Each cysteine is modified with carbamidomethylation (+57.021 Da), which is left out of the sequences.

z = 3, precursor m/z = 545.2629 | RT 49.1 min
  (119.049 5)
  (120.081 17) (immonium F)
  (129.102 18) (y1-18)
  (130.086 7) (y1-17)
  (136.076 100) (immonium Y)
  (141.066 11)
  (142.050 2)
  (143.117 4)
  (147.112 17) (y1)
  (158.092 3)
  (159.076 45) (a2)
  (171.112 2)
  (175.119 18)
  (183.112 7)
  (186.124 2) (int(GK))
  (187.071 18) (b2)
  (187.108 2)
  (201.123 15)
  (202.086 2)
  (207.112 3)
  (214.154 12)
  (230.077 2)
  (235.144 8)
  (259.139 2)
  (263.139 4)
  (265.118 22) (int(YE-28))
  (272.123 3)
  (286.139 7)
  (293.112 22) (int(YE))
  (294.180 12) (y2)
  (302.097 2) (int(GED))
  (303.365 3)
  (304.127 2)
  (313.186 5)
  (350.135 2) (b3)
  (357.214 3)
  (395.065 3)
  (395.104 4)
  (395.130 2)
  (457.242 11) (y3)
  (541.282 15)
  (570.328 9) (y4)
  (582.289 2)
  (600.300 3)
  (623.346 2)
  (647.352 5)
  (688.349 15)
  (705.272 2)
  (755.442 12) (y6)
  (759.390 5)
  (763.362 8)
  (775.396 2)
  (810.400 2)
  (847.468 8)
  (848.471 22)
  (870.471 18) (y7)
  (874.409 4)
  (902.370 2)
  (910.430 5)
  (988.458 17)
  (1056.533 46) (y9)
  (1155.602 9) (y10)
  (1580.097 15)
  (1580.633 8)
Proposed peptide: DAYEVGEDGKLYFK
Certainty: 0.99
Elemental formula: C75H108N16O25 | Calculated mass: 1632.7672 Da | Mass error: -0.2 ppm | Backbone bonds with an ion: 10 of 13 | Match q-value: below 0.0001 | Protein match: Major egg antigen (A0A5K4F2D7) | Protein's organism: Schistosoma mansoni | Measured neutral mass: 1632.767 Da | Residues whose order the peaks leave open: D1-A2, G6-E7, G9-K10
Another precursor seems to contribute: LGDVYVNDAFGTAHR, charge 3, m/z 545.60; its peaks: b2 171.112, y1 175.119, b3 286.139, y5 541.282, y6 688.349, y7 759.390, y8 874.409, y9 988.458

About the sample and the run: In terms of species, the sample is from Schistosoma mansoni. Digestion protease: trypsin. The spectra were recorded on Q Exactive HF.